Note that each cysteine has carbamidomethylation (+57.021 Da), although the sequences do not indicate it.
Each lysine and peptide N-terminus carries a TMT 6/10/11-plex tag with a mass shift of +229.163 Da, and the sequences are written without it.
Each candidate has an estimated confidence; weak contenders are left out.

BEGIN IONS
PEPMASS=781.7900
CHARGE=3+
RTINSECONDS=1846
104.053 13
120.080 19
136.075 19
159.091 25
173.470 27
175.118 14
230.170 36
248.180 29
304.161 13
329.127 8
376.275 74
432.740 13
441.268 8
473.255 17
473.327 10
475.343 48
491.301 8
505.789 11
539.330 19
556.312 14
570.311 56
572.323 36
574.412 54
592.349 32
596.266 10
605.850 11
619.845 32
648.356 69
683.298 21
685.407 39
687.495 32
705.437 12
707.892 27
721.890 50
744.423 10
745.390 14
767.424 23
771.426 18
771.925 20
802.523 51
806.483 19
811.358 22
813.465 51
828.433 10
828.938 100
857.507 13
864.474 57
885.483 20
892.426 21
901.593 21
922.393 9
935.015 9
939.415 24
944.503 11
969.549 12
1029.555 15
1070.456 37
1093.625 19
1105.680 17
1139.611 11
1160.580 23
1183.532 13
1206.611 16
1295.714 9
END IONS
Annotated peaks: y1 +K = 376.275, y2 +V = 475.343, y3 +V = 574.412, y4 +I = 687.495, y5 +D = 802.523, y6 +V = 901.593, y8 +GF = 1105.680, b3++ +KYM = 441.268, b4++ +E = 505.789, b5 +E = 1139.611, b5++ = 570.311, b6++ +V = 619.845, b7 +G = 1295.714, b7++ = 648.356, b8++ +F = 721.890, b9++ +V = 771.426, b10++ +D = 828.938, b11++ +I = 885.483, b12++ +V = 935.015, immonium M = 104.053, immonium F = 120.080, immonium Y = 136.075, cleaved tag = 230.170, b9++ M+1 = 771.925
Suggested sequence: KYMEEVGFVDIVVK 99%
Chemical formula: C101[13C]12H182N19[15N]3O28S | Mass error: -2.0 ppm | Share of listed intensity explained: 50% | Backbone bonds with an ion: 11 of 13 | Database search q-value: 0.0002 | Species: Chaetomium thermophilum | Residues whose order the peaks leave open: K1-M3

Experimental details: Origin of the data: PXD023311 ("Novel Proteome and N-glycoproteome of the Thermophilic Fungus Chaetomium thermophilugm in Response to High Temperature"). Derived from Thermochaetoides thermophila. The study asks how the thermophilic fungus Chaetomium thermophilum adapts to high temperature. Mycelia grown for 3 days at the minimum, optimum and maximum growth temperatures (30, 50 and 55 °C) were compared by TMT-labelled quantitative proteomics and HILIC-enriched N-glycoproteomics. Sample details: strain: CGMCC 3.17990; material: mycelium; medium: CCM medium; time: 3 days growth; temperature: 30, 50 and 55 °C mixed in one TMT set; fraction: 9. The proteins were cleaved with trypsin. The instrument was Q Exactive Plus, and the fragmentation method was HCD.